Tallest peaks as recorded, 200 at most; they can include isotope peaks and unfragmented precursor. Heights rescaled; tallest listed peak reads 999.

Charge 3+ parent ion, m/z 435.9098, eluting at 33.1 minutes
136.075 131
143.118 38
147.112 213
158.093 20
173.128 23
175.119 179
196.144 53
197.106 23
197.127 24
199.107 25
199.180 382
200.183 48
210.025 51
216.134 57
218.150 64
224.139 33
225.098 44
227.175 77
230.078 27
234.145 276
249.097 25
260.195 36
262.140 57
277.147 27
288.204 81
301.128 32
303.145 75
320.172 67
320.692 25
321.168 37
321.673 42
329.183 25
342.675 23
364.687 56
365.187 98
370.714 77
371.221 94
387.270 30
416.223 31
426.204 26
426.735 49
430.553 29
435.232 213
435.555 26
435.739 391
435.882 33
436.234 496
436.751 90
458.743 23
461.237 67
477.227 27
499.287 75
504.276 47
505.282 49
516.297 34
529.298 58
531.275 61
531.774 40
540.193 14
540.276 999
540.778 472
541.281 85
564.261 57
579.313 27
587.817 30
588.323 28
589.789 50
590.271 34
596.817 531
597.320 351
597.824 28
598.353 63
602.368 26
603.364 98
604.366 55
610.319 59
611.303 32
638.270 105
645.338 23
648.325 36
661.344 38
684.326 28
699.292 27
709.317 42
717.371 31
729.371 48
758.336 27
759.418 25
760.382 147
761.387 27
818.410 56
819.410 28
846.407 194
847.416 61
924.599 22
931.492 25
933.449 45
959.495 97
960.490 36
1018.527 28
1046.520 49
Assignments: 540.276 y10^2, 596.817 y11^2, 540.778 y10^2 isotope, 199.180 a2, 597.320 y11^2 isotope, 234.145 y2, 147.112 y1, 760.382 y8, 136.075 imm(Y), 541.281 y10^2 2nd isotope, 227.175 b2, 320.172 internal-YR, 531.275 y10-H2O^2, 564.261 y6, 216.134 y2-H2O, 200.183 a2 isotope, 531.774 y10-H2O^2 isotope, 587.817 y11-H2O^2, 597.824 y11^2 2nd isotope, 588.323 y11-H2O^2 isotope, 761.387 y8 isotope, 477.227 y5, 197.127 internal-PV, 458.743 y9^2
Rank 1: IIYRPVSGGESK (very strong, 99%)
Formula: C58H96N16O18 | Precursor mass error: -1.0 ppm | Explained intensity: 47% | Bonds covered: 8 of 11 | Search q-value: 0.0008 | Residues the ladder does not order: P5-V6, G8-E10

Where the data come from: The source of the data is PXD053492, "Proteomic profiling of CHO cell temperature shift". Material from Cricetulus griseus was analysed. The sample: strain: CHO-K1 (monoclonal antibody producing); material: cells; medium: SFM-II; treatment: temperature shift to 31 °C. Proteins were digested with trypsin. Fragmentation: HCD; instrument: Orbitrap Eclipse.